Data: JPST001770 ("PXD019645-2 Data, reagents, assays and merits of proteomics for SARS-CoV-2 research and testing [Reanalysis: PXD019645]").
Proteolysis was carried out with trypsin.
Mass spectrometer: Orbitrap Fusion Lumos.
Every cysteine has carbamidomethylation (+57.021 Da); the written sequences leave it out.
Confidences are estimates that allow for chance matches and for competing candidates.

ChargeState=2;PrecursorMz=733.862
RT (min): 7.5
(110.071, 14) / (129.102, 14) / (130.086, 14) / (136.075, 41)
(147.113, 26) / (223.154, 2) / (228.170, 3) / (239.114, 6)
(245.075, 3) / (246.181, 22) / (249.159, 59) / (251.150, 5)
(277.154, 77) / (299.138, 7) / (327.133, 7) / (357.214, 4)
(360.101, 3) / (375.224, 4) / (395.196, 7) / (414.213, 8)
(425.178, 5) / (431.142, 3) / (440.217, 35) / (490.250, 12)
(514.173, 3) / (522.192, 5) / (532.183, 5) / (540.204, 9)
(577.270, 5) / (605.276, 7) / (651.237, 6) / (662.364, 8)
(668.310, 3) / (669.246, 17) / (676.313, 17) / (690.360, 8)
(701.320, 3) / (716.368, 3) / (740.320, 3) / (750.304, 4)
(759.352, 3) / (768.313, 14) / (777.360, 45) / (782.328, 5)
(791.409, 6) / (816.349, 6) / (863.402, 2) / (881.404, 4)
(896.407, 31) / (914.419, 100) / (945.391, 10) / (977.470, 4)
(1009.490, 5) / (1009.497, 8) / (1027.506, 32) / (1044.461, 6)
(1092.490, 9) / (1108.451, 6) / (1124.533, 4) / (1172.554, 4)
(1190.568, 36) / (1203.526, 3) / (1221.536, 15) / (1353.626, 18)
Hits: {"IYYIHTADDEVK": "secure, 99%"}
Modifications: none
Elemental formula: C67H99N15O22
Monoisotopic mass: 1465.7089 Da
Intensity explained: 85%
Bonds covered: 11 of 11
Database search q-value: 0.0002
Measured neutral mass: 1465.709 Da
Residues whose order the peaks leave open: none
Assignments:
- 914.419: y8
- 277.154: b2
- 249.159: a2
- 777.360: y7
- 136.075: imm. Y
- 1190.568: y10
- 440.217: b3
- 1027.506: y9
- 896.407: y8-H2O
- 147.113: y1
- 246.181: y2
- 1353.626: y11
- 676.313: y6
- 1221.536: b10
- 110.071: imm. H
- 130.086: y1-NH3
- 129.102: y1-H2O
- 490.250: y4
- 1092.490: b9
- 1009.497: y9-H2O
- 414.213: int YIH
- 690.360: b5
- 662.364: a5
- 327.133: int YY
- 605.276: y5
- 299.138: int YY-CO
- 239.114: int HT
- 791.409: b6
- 251.150: int IH
- 425.178: int HTAD
- 357.214: y3-H2O
- 375.224: y3
- 1172.554: y10-H2O
- 977.470: b8
- 245.075: int DE
- 360.101: int DDE
- 759.352: y7-H2O
- 228.170: y2-H2O
- 668.310: y11-H2O 2+
- 1203.526: b10-H2O
- 431.142: int ADDE
- 223.154: int IH-CO